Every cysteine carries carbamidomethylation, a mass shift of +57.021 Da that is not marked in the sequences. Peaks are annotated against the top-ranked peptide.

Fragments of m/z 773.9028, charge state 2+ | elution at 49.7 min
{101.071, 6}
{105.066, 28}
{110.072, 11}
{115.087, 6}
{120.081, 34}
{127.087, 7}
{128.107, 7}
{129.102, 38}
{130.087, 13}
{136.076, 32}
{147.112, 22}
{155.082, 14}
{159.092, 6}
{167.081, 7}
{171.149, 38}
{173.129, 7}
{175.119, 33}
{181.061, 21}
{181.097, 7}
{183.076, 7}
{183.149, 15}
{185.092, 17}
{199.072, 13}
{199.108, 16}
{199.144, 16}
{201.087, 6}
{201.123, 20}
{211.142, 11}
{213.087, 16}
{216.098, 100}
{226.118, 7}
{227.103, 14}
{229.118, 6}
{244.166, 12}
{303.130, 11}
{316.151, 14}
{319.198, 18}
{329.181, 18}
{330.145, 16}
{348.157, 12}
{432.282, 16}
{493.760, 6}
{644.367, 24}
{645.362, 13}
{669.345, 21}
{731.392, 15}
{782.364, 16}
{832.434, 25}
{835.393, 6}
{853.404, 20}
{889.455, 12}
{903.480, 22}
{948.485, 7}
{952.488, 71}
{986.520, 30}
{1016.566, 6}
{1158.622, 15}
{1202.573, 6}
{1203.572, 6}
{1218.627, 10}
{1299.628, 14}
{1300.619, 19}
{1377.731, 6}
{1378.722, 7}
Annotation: 147.112 = y1 +K | 319.198 = y3 +AT | 432.282 = y4 +I | 644.367 = y6 +PD | 731.392 = y7 +S | 832.434 = y8 +T | 903.480 = y9 +A | 1016.566 = y10 +L | 1218.627 = y12 +SD | 216.098 = b2 +SQ | 329.181 = b3 +L | 1299.628 = b13 | 129.102 = y1-H2O | 130.087 = y1-NH3 | 199.072 = b2-NH3 | 316.151 = int LSD | 101.071 = immonium Q
Rank 1: SQLSDLATSPDIATK
Probability: 99%
Chemical formula: C65H111N17O26 | Share of listed intensity explained: 34% | Cleavages seen: 11 of 14 | Taxon: Phaeodactylum tricornutum | Precursor neutral mass: 1545.791 Da | Order not shown by the fragments: S1-Q2, S4-D5, P10-D11

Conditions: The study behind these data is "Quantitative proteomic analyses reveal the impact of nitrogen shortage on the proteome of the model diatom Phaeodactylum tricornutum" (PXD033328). Sample species: Phaeodactylum tricornutum. The proteins were cleaved with trypsin. Data were collected with HCD fragmentation on Q Exactive HF.